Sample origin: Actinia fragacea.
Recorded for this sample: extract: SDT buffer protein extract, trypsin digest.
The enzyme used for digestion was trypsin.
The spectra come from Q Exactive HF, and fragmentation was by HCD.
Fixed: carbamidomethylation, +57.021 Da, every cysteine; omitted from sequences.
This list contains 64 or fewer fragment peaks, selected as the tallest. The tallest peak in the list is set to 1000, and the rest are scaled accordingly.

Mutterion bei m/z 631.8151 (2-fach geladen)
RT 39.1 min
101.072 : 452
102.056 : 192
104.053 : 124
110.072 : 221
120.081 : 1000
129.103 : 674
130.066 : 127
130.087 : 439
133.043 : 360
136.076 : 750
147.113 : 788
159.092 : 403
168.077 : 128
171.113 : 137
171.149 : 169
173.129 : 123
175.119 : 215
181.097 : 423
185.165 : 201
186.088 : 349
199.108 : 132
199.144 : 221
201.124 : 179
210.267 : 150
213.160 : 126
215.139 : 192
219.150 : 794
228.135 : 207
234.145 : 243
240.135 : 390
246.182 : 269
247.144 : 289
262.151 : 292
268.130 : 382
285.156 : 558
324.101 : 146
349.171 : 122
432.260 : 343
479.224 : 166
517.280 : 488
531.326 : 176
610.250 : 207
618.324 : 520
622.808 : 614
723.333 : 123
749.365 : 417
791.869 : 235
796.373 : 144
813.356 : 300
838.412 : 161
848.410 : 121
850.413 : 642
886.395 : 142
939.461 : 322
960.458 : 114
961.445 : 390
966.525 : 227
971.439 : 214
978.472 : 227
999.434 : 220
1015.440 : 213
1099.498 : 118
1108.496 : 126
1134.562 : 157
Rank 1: QGVQTMGEWVK
Estimated probability: 0.99
Elemental formula: C55H87N15O17S
Cleavages seen: 9 of 10
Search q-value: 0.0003
Protein match: Spectrin beta chain (LOC116290061, A0A6P8HCV3)
Position in protein: 1432-1442
Measured neutral mass: 1261.616 Da
Interpreted peaks: 147.113 = y1, 246.182 = y2, 432.260 = y3, 618.324 = y5, 749.365 = y6, 850.413 = y7, 978.472 = y8, 1134.562 = y10, 186.088 = b2, 285.156 = b3, 129.103 = y1-H2O, 130.087 = y1-NH3, 960.458 = y8-H2O, 961.445 = y8-NH3, 168.077 = b2-H2O, 268.130 = b3-NH3, 813.356 = b8-H2O, 999.434 = b9-H2O, 1099.498 = b10-NH3, 101.072 = a1, 622.808 = p-H2O 2+, 228.135 = int(VQ), 102.056 = imm E, 104.053 = imm M, 159.092 = imm W